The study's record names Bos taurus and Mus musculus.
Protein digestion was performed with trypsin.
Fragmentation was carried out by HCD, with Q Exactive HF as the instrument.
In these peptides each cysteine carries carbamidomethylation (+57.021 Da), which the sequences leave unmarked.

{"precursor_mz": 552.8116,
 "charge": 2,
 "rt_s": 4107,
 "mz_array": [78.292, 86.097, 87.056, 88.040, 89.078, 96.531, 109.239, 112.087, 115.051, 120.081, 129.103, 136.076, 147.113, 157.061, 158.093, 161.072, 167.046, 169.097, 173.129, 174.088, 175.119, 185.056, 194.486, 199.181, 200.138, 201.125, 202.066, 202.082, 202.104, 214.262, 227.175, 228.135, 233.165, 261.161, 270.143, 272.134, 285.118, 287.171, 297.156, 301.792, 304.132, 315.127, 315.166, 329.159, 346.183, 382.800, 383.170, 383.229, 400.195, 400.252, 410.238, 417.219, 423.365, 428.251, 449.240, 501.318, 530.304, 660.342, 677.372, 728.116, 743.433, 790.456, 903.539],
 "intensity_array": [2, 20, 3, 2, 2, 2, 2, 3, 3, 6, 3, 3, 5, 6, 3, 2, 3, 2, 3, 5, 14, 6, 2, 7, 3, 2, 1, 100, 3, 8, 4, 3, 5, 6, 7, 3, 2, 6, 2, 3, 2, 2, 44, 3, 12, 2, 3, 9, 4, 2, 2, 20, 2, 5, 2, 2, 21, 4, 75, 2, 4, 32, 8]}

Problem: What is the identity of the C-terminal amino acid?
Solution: Arginine (R)

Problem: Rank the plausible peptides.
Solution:
#1 SNLIFLAGNR (confidence 0.99)

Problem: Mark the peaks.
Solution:
- immonium L/I, 86.097
- immonium N, 87.056
- immonium R-NH3, 112.087
- immonium F, 120.081
- y1-NH3, 158.093
- a2, 174.088
- y1, 175.119
- b2-NH3, 185.056
- internal LI-CO, 199.181
- internal NL-CO, 200.138
- b2, 202.082
- internal LI, 227.175
- internal NL, 228.135
- internal IF-CO, 233.165
- internal IF, 261.161
- y2-NH3, 272.134
- a3, 287.171
- b3-H2O, 297.156
- b3, 315.166
- y3-NH3, 329.159
- y3, 346.183
- y4-NH3, 400.195
- a4, 400.252
- b4-H2O, 410.238
- y4, 417.219
- b4, 428.251
- y5, 530.304
- y6-NH3, 660.342
- y6, 677.372
- y7, 790.456
- y8, 903.539

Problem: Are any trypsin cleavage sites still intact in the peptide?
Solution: None present.

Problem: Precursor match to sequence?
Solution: Calculated m/z: 552.8116; error: -0.1 ppm.

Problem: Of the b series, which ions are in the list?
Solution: b2, b3 and b4.